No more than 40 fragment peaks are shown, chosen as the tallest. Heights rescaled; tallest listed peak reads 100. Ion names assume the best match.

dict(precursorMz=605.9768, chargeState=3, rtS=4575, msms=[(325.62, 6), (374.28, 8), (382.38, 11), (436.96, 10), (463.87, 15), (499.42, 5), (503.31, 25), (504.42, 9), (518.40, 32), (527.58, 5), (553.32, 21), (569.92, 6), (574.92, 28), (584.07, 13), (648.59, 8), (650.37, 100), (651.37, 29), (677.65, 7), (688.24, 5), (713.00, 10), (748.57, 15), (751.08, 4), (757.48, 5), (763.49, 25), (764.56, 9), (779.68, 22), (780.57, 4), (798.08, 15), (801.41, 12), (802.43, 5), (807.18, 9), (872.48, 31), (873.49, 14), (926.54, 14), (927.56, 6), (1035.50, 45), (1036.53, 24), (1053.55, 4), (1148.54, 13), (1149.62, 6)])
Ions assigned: y4+ = 374.28; y5+ +E = 503.31; y6+ +F = 650.37; y6++ = 325.62; y7+ +L = 763.49; y7++ = 382.38; y8+ +Y = 926.54; y8++ = 463.87; y9++ +A = 499.42; y12++ +DKI = 677.65; y13++ +F = 751.08; y14++ +G = 779.68; b9+ = 1053.55; b9++ = 527.58; b10++ +L = 584.07; b13++ +FEA = 757.48; b14++ +V = 807.18; b6-H2O+ = 688.24; b7-H2O+ = 801.41; b8-H2O+ = 872.48; b8-H2O++ = 436.96; b9-H2O+ = 1035.50; b9-H2O++ = 518.40; b10-H2O+ = 1148.54; b10-H2O++ = 574.92; b11-H2O++ = 648.59; b12-H2O++ = 713.00; b13-H2O++ = 748.57; b14-H2O++ = 798.08; y5+ M+1 = 504.42; y6+ M+1 = 651.37; y7+ M+1 = 764.56; b8-H2O+ M+1 = 873.49; y8+ M+1 = 927.56; b9-H2O+ M+1 = 1036.53
Best hit: EEGFDKIAYLFEAVGK, probability 99%
Formula: C85H126N18O26 | Intensity explained: 93% | Bond coverage: 11 of 15 | Source protein: NADH peroxidase (rbr1_1, A0A9X8RHB1) | Protein positions: 98-113 | Species: Clostridioides difficile | Residues the ladder does not order: D5-I7, G15-K16

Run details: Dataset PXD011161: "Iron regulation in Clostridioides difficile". Source organism: Clostridioides difficile 050-P50-2011. Sample conditions: material: cells (cytoplasmic proteome); genotype: wild type; treatment: low iron; dose: 0.2 µM iron; time: exponential growth phase; medium: Clostridium difficile minimal medium (CDMM). Protease for the digest: trypsin. How were the spectra acquired? On LTQ Orbitrap Elite, using CID. Low-resolution MS/MS; allow 0.5 m/z on fragment masses.